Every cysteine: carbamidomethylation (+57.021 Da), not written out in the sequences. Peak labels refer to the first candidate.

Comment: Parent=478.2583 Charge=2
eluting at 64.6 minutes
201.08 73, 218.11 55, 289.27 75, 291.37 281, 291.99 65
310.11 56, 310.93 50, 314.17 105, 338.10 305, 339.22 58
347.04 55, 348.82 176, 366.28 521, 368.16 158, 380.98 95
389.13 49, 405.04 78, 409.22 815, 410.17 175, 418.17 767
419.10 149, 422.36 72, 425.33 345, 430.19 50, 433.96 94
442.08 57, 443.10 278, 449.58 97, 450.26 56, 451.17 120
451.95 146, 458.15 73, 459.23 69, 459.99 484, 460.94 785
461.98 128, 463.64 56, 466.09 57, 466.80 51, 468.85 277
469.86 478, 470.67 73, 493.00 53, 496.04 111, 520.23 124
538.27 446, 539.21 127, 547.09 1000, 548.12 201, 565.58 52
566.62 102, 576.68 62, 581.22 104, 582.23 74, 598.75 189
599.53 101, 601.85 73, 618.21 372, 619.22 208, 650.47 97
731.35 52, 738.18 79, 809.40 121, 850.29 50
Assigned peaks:
mz,ion
547.09,y5
409.22,b4
418.17,y4
366.28,y7++
538.27,b5
618.21,y6
338.10,b3
548.12,y5 13C
410.17,b4 13C
419.10,y4 13C
539.21,b5 13C
520.23,b5-H2O
809.40,b8
738.18,b7
289.27,y3
201.08,y2-NH3
310.11,a3
218.11,y2
731.35,y7
Ranking:
1) [-17.0265]-QILAEEAAK	confident
Modified residues: cyclisation to pyroglutamate on the N-terminus | Formula: C42H70N10O15 | Error: -0.2 ppm | Stretches of unproven order: Q1-I2

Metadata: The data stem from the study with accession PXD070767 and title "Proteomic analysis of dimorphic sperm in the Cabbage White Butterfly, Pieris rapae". Biological source: Pieris rapae rapae. Experimental condition: health: wild-caught adult male. Protein digestion was performed with trypsin. Fragmentation was carried out by CID, with Orbitrap Fusion Lumos as the instrument. Fragment m/z values are accurate only to about 0.5.